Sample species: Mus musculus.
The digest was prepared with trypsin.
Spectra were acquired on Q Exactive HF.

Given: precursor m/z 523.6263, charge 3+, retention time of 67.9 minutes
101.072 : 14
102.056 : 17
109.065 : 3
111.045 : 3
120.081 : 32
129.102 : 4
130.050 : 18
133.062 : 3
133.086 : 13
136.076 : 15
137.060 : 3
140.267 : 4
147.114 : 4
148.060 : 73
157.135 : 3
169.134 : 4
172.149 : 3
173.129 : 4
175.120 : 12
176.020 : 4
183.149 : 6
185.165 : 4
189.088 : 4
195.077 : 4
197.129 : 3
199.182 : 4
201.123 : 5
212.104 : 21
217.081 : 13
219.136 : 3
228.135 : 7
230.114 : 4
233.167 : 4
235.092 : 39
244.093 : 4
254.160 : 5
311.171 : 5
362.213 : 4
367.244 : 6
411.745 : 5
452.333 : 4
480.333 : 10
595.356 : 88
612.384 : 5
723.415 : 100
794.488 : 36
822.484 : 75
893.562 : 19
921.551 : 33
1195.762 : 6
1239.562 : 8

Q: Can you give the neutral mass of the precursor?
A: M = (m/z − 1.00728) × 3 = 1567.857 Da.

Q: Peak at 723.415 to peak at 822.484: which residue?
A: Measured gap 99.069 versus residue mass 99.068: a match to valine (V).

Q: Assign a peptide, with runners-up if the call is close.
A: RPLIDQVVQTALSE (99%)

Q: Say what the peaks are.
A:
Imm-Q: 101.072
Imm-E: 102.056
y(1)-H2O: 130.050
y(1): 148.060
internal-LS-CO: 173.129
b(3)-H2O^2: 175.120
internal-LS: 201.123
internal-QT-H2O: 212.104
y(2)-H2O: 217.081
internal-QV: 228.135
internal-QT: 230.114
y(2): 235.092
internal-DQ: 244.093
b(2): 254.160
b(6)^2: 362.213
b(3): 367.244
b(7)^2: 411.745
a(4): 452.333
b(4): 480.333
b(5): 595.356
b(6): 723.415
a(7): 794.488
b(7): 822.484
a(8): 893.562
b(8): 921.551

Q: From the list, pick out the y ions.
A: y1 and y2.

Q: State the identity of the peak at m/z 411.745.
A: Identity of m/z 411.745: b(7)^2 - the first 7 residues (RPLIDQV), charge 2+.

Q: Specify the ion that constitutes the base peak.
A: Ion b(6) is the peak at m/z 723.415: the first 6 residues (RPLIDQ), charge 1+.